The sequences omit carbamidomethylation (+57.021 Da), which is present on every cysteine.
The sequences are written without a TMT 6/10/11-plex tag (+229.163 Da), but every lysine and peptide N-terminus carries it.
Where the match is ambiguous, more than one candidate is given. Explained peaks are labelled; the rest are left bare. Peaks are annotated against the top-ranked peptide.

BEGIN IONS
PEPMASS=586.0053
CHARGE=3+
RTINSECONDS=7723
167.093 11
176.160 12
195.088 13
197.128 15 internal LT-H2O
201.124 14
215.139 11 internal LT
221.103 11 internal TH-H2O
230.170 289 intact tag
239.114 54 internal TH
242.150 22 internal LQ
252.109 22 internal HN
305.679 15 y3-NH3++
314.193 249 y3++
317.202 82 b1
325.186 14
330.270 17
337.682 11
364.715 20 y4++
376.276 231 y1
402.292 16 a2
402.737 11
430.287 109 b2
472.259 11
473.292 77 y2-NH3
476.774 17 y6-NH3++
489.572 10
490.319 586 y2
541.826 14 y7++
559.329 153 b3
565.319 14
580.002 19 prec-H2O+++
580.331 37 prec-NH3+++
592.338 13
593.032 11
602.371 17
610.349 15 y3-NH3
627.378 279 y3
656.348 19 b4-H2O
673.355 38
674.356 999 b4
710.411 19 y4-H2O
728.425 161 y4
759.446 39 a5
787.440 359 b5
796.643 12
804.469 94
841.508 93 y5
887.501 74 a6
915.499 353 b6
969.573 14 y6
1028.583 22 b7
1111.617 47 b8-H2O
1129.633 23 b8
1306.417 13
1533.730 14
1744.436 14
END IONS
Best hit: SLEDLQLTHNK
Estimated confidence: 99%
Lower-ranked matches: nothing close
PTMs: only the fixed ones; Theoretical neutral mass: 1754.9932 Da; Error: +0.5 ppm; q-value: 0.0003

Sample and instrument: The sample was prepared from Homo sapiens. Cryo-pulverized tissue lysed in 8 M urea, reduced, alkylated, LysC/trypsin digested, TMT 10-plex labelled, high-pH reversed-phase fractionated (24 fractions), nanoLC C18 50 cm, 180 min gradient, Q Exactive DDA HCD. Experimental condition: material: lung tissue; clinical group: never-smoker lung adenocarcinoma without EGFR or ALK alteration; extract: tryptic peptides, high-pH reversed-phase fraction, global proteome; fraction: 22. Peptides were produced with trypsin as the protease. Note that the data were acquired on Q Exactive with HCD fragmentation.